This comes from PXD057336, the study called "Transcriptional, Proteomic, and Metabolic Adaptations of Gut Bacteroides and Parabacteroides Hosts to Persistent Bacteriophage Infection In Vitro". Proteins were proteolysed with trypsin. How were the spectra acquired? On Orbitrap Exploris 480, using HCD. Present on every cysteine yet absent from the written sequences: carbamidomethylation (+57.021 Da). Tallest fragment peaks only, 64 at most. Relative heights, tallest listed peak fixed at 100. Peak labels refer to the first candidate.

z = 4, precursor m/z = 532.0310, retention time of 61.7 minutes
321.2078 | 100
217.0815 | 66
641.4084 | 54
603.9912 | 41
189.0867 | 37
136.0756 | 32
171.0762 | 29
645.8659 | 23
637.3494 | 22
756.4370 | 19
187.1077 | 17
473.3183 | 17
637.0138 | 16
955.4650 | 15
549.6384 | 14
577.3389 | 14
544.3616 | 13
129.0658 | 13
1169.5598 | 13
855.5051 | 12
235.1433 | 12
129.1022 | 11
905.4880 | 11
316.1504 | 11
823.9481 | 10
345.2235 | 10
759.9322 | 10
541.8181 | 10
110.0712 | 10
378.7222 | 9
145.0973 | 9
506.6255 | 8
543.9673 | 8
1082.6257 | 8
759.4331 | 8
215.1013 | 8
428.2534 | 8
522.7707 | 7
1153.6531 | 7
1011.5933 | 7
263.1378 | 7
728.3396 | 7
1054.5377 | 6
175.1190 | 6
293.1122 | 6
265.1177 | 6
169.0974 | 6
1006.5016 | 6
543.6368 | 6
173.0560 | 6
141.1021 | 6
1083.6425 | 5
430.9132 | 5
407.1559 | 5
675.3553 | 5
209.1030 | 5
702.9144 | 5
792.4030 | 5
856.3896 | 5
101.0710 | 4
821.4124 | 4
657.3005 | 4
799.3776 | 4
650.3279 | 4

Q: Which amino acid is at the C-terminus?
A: Arginine (R).

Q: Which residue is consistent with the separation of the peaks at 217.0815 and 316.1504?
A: A difference of 99.0689 is observed; it matches valine (V), residue mass 99.0684.

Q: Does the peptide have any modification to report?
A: No, nothing to report.

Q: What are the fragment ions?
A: 101.0710 is internal AG-28 | 110.0712 is immonium H | 129.0658 is internal AG | 136.0756 is immonium Y | 141.1021 is internal PA-28 | 169.0974 is internal PA | 175.1190 is y1 | 187.1077 is internal DV-28 | 189.0867 is a2 | 209.1030 is internal HA | 215.1013 is internal DV | 217.0815 is b2 | 235.1433 is internal VY-28 | 263.1378 is internal VY | 265.1177 is internal YE-28 | 293.1122 is internal YE | 316.1504 is b3 | 321.2078 is y6^2 | 345.2235 is y3 | 378.7222 is y7^2 | 407.1559 is internal YEN | 428.2534 is y8^2 | 430.9132 is y13^3 | 473.3183 is y4 | 506.6255 is y15^3 | 541.8181 is y11^2 | 544.3616 is y5 | 549.6384 is y16^3 | 577.3389 is y12^2 | 603.9912 is y17^3 | 637.0138 is y18^3 | 637.3494 is y13-17^2 | 641.4084 is y6 | 645.8659 is y13^2 | 675.3553 is y19^3 | 756.4370 is y7 | 759.4331 is y15^2 | 759.9322 is y15^2 isotope | 823.9481 is y16^2 | 855.5051 is y8 | 905.4880 is y17^2 | 1011.5933 is y10 | 1082.6257 is y11

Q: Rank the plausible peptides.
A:
1. TDVYENLHAAGVVDPAKVAR - high